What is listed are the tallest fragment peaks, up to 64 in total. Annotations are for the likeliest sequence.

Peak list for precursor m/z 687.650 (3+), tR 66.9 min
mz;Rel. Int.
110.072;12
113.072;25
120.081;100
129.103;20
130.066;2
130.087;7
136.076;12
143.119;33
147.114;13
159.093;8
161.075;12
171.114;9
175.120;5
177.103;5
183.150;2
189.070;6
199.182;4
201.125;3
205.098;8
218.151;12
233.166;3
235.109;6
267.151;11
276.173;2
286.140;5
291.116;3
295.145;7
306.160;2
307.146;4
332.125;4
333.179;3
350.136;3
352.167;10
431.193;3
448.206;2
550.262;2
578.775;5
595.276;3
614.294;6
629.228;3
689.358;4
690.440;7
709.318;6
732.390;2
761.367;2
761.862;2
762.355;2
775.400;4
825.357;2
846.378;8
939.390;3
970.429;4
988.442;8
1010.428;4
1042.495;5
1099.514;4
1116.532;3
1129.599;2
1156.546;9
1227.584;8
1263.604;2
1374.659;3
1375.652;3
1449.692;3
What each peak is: 147.11 [y1], 218.15 [y2], 333.18 [y3], 448.21 [y4], 595.28 [y5], 709.32 [y6], 846.38 [y7], 1042.50 [y9], 1099.51 [y10], 550.26 [y10 2+], 1156.55 [y11], 578.78 [y11 2+], 1227.58 [y12], 614.29 [y12 2+], 1374.66 [y13], 761.37 [y14 2+], 189.07 [b2], 129.10 [y1-H2O], 130.09 [y1-NH3], 201.13 [y2-NH3], 161.08 [a2], 177.10 [int FG-CO], 205.10 [int FG], 267.15 [int FF-CO], 295.15 [int FF], 352.17 [int FGF], 110.07 [immonium H], 120.08 [immonium F], 761.86 [y14 2+ isotope], 1375.65 [y13 isotope]
Likeliest peptide: GMFGFFFAGGPVHNFDDAK
Posterior probability: 99%
Modifications: none
Intensity explained: 61%
Bonds covered: 14 of 18
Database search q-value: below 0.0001
Neutral mass: 2059.928 Da

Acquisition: Proteins were digested with trypsin. Tandem mass spectra were obtained by HCD.